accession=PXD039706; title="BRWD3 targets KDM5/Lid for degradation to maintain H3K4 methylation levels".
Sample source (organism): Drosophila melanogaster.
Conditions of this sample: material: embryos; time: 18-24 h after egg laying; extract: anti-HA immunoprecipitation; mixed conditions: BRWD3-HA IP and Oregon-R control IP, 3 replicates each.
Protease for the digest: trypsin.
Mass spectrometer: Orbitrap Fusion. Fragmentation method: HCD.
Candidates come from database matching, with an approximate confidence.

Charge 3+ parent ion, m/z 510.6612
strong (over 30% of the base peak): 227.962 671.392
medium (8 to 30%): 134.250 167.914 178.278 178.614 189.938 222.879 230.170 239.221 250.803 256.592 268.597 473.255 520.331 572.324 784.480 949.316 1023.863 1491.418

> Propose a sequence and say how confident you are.
[+229.1629]-DGAVVLLLGSK[+229.1629], probability 99%

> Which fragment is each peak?
b5 671.392
b4 572.324
y3 520.331
b6 784.480
cleaved tag 230.170
b3 473.255

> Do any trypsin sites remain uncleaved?
None.